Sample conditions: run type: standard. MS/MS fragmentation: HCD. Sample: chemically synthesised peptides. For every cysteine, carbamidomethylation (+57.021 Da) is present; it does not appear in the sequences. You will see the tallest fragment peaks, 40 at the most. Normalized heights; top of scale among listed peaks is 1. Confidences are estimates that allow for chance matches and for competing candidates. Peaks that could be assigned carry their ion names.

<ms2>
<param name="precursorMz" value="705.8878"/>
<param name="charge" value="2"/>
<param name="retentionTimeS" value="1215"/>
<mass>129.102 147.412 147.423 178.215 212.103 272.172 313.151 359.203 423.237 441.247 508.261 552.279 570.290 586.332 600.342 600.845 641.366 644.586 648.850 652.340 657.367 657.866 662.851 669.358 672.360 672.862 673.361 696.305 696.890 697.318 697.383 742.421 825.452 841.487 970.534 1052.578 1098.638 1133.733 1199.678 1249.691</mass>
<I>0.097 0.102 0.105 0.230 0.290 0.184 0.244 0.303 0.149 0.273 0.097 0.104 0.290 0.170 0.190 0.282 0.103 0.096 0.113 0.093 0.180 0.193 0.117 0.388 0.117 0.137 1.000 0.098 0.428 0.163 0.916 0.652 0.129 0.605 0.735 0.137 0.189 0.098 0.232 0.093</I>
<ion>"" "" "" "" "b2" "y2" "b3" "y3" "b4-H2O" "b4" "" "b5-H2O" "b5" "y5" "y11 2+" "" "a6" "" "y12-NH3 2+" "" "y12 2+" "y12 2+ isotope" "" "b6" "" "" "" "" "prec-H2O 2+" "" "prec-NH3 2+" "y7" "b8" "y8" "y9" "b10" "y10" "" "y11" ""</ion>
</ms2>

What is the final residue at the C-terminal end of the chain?
The residue is arginine (R).

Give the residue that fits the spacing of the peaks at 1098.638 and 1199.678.
With a residue mass of 101.048, threonine (T) matches the gap of 101.040.

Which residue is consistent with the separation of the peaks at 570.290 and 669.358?
That is a gap of 99.068, so it matches valine (V) (residue mass 99.068).

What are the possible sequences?
PNTKEVGVQVSPR (0.99)